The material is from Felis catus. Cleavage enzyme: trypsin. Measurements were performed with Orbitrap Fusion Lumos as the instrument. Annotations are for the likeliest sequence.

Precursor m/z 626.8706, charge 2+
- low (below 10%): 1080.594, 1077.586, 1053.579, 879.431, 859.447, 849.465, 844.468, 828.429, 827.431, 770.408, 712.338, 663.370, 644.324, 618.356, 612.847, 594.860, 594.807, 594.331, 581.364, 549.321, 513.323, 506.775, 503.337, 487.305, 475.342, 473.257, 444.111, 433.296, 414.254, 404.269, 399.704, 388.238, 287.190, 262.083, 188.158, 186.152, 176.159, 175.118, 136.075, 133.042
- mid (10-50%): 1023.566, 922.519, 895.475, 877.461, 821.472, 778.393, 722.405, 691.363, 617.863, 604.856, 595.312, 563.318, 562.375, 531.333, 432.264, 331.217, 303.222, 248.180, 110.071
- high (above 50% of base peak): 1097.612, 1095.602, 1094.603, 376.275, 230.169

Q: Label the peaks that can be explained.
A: 133.042: Imm-C(cam); 230.169: tag ion; 303.222: a1; 331.217: b1; 376.275: y1; 404.269: a2; 414.254: b2-H2O; 432.264: b2; 475.342: y2; 503.337: a3; 513.323: b3-H2O; 531.333: b3; 562.375: y3; 617.863: precursor-H2O++; 618.356: precursor-NH3++; 663.370: a4; 691.363: b4; 722.405: y4; 778.393: b5; 821.472: y5; 849.465: a6; 859.447: b6-H2O; 877.461: b6; 922.519: y6

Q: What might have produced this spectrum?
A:
1) [TMT6plex]-TTVC[Carbamidomethyl]SVK[TMT6plex] (near certain)

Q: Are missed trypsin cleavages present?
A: Missed cleavages: none.

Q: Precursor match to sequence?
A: m/z (calc) = 626.8704; error = +0.3 ppm.